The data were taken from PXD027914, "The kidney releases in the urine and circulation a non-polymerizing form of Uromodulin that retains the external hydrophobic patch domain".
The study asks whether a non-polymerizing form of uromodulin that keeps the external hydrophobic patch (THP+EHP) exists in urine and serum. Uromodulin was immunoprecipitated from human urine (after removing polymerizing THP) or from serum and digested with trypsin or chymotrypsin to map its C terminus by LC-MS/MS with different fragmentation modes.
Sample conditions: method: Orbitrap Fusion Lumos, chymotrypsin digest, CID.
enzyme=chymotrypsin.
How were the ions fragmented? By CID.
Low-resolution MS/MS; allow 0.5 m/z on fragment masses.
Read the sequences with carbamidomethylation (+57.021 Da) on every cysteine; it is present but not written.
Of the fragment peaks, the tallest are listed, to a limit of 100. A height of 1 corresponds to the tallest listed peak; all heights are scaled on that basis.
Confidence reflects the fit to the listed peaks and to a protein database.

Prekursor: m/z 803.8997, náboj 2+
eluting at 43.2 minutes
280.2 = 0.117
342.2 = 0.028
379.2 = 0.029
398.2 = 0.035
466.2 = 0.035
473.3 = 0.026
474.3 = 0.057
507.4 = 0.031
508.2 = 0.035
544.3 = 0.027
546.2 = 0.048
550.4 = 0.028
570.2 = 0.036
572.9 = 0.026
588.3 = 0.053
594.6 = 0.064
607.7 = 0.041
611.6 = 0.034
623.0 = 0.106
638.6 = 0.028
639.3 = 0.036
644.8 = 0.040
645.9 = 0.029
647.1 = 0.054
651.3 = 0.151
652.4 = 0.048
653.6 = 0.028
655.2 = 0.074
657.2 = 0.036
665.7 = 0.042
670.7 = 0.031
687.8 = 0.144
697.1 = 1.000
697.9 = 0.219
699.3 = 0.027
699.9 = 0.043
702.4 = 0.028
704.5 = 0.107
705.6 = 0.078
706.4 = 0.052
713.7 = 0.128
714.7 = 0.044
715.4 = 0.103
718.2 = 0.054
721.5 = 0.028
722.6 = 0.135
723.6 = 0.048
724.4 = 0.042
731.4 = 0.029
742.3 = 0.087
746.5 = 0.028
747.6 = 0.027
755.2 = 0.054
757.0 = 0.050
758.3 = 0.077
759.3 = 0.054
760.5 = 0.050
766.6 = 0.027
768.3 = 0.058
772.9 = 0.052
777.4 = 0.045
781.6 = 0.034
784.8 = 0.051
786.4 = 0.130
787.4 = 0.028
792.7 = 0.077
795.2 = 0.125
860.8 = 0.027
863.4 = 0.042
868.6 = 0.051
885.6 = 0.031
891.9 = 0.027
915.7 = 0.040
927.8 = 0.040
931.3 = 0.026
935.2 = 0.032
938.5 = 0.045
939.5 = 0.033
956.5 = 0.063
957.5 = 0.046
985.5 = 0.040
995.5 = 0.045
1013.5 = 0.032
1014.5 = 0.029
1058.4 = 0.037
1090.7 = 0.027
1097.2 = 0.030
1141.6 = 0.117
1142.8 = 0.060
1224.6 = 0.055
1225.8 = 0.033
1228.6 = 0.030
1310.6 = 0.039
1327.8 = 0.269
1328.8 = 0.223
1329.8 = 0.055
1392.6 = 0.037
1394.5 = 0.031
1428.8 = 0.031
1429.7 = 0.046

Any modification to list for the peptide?
The answer is no.

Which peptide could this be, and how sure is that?
TLPATQCLAGKSVTC
Reliability: near certain
Other candidates: none

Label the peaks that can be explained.
280.2 -> y2; 379.2 -> y3; 651.3 -> y6; 652.4 -> y6 iso1; 687.8 -> y13-18(2+); 697.1 -> y13(2+); 704.5 -> y7-18; 715.4 -> b14(2+); 722.6 -> y7; 723.6 -> y7 iso1; 795.2 -> parent-18(2+); 868.6 -> b8-17; 885.6 -> b8; 938.5 -> b9-18; 956.5 -> b9; 957.5 -> b9 iso1; 1013.5 -> b10; 1141.6 -> b11; 1142.8 -> b11 iso1; 1224.6 -> y11; 1225.8 -> y11 iso1; 1228.6 -> b12; 1327.8 -> b13; 1328.8 -> b13 iso1; 1428.8 -> b14

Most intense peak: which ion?
The peak at m/z 697.1 is assigned to y13(2+), which represents the last 13 residues (PATQCLAGKSVTC), charge 2+.

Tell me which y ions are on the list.
y2, y3, y6, y7, y11 and y13.

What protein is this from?
Immunoglobulin heavy constant alpha 1 (IGHA1, P01876), residues 71 to 85.

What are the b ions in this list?
b8, b9, b10, b11, b12, b13 and b14.